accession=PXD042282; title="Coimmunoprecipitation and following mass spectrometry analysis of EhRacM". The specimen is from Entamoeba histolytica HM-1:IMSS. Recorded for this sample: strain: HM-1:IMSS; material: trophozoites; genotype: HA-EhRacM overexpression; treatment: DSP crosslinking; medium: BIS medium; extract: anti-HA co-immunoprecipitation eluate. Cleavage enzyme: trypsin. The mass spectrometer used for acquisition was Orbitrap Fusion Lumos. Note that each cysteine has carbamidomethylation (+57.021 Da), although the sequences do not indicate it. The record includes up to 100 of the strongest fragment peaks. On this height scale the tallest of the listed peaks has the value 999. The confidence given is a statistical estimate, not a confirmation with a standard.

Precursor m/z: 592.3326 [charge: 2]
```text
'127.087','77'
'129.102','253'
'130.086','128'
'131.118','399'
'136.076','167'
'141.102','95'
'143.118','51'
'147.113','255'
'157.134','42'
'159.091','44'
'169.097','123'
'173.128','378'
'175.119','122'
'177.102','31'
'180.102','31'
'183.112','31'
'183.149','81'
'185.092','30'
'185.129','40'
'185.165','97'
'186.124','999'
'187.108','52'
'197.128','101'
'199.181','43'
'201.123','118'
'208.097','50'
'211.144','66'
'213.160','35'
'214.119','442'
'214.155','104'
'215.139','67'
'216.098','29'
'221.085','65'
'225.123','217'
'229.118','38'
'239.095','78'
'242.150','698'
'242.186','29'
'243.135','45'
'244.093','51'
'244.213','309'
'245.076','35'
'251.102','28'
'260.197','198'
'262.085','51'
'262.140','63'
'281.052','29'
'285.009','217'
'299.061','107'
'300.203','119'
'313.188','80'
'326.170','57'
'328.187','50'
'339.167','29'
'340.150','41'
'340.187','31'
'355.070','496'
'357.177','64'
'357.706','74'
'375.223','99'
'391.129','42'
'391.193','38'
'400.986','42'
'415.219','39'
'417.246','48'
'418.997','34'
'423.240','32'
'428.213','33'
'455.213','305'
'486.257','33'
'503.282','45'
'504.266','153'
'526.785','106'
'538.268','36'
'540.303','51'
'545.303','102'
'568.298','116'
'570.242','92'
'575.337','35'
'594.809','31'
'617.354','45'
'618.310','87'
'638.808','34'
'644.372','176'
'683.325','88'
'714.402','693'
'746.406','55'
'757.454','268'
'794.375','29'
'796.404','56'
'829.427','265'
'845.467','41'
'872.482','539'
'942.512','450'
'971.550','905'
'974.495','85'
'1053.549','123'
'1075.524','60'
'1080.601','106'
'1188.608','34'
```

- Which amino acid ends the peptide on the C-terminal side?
  The residue is lysine (K).

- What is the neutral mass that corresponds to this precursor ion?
  Computed: 1182.651 Da. Method: (m/z − 1.00728) × 2.

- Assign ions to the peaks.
  242.15 [b2] | 714.40 [y6] | 942.51 [y8] | 455.21 [internal DPIE] | 829.43 [y7] | 147.11 [y1] | 129.10 [y1-18] | 225.12 [b2-17] | 260.20 [y2] | 504.27 [y4] | 130.09 [y1-17] | 1053.55 [y9-17] | 568.30 [internal PIEDI] | 526.79 [y9-18^2] | 214.16 [a2] | 375.22 [y3] | 357.71 [y6^2] | 357.18 [internal QID] | 326.17 [internal IDP] | 617.35 [y5] | 415.22 [y7^2] | 486.26 [y4-18] | 340.19 [internal PIE] | 242.19 [y2-18]

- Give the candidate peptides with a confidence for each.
  IQIDPIEDIK
Certainty: very strong
Runners-up: n/a

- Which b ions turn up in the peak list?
  b2.

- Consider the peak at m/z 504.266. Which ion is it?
  The signal at m/z 504.266 is annotated y4: the last 4 residues (EDIK), charge 1+.